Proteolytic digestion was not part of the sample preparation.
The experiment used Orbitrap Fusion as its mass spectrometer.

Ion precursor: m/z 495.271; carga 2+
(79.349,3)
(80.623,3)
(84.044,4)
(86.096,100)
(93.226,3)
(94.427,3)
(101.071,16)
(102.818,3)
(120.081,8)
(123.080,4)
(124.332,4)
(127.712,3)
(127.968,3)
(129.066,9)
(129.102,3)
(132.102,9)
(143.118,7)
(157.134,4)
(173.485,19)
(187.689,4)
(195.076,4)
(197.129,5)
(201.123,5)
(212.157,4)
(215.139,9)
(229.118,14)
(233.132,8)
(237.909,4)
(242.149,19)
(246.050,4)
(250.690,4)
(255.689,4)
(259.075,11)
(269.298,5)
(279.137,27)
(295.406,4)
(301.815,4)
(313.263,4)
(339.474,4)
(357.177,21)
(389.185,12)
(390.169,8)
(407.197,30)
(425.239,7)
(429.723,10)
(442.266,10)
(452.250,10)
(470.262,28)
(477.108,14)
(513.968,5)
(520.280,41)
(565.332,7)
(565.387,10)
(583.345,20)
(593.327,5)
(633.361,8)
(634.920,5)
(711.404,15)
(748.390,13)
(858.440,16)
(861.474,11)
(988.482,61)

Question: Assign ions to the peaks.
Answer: 132.102 is y1, 279.137 is y2, 407.197 is y3, 520.280 is y4, 633.361 is y5, 748.390 is y6, 861.474 is y7, 129.066 is b2, 242.149 is b3, 357.177 is b4, 470.262 is b5, 583.345 is b6, 711.404 is b7, 858.440 is b8, 215.139 is y2-CH4SO, 389.185 is y3-H2O, 390.169 is y3-NH3, 452.250 is b5-H2O, 565.332 is b6-H2O, 101.071 is a2, 442.266 is a5, 201.123 is internal-LD-CO, 229.118 is internal-LD, 84.044 is imm Q-NH3, 86.096 is imm L/I

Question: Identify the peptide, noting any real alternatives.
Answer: GALDILQM[+15.9949]L, probability 0.99

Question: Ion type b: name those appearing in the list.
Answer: b2, b3, b4, b5, b6, b7 and b8.

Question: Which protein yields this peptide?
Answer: U5 small nuclear ribonucleoprotein 200 kDa helicase (SNRNP200, O75643), residues 845 to 853.

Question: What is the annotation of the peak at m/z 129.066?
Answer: The ion observed at m/z 129.066 is b2. It represents the first 2 residues (GA), charge 1+.